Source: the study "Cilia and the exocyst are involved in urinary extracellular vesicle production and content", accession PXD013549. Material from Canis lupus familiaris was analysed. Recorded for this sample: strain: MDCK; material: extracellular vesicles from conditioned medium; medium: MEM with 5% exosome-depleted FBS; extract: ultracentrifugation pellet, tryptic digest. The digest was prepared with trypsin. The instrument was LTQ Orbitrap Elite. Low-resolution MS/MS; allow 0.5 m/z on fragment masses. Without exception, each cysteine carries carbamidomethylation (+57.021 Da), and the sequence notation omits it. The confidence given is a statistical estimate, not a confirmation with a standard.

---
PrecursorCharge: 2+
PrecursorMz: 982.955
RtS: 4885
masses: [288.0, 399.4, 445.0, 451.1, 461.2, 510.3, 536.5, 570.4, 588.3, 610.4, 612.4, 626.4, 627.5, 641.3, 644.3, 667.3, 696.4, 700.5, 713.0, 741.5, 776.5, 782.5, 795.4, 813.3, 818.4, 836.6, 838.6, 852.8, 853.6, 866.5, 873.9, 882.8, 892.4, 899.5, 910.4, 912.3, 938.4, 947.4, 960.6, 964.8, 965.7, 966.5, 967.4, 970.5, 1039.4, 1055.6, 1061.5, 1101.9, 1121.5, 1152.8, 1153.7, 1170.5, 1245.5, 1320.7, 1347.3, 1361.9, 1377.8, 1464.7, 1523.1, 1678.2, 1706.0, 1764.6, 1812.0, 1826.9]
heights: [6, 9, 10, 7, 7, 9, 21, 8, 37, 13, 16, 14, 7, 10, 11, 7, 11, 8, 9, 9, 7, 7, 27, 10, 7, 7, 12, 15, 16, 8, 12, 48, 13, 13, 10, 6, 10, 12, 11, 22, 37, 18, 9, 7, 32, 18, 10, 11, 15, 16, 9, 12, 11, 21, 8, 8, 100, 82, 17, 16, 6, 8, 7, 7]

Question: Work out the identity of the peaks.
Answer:
ion	m/z
y3	451.1
y8	910.4
y9	1039.4
y12	1377.8
y13	1464.7
y15(2+)	882.8
b5	588.3
b7	813.3
b9	1055.6
b10	1170.5
y8-H2O	892.4
y15-H2O(2+)	873.9
b5-H2O	570.4
y7 or b7-H2O	795.4

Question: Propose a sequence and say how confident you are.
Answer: SIHYSPQLEDAGSEEFR
Posterior probability: 99%
Could also be: none found

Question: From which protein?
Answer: Basement membrane-specific heparan sulfate proteoglycan core protein (HSPG2, A0A8C0RAX9), residues 13 to 29.

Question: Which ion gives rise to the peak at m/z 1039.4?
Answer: The peak at m/z 1039.4 is y9: the last 9 residues (EDAGSEEFR), charge 1+.

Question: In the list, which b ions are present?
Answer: b5, b7, b9 and b10.